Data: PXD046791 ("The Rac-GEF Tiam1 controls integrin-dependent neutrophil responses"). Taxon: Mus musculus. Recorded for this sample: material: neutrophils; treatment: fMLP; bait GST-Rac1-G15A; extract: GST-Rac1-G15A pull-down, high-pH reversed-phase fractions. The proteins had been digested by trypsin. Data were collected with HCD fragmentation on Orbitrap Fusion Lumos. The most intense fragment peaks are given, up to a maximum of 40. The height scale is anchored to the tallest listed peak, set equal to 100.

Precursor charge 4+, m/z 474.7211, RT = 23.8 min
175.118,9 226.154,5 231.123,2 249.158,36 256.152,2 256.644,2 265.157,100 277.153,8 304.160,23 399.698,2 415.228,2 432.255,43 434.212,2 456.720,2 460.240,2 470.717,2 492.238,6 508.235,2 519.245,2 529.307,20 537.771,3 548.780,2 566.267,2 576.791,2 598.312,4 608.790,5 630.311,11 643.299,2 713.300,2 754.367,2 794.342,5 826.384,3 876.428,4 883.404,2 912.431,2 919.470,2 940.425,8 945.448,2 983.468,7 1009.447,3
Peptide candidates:
#1 YIADKHNM(+15.99)LGGC(+47.98)PKER (40%)
Observed mass: 1894.855 Da
Peak assignments:
175.118: y1
226.154: internal-PK
249.158: a2
256.152: y4-H2O++
256.644: y4-NH3++
265.157: y4++
277.153: b2
304.160: y2
415.228: y3-NH3
432.255: y3
529.307: y4
608.790: b11++
794.342: y7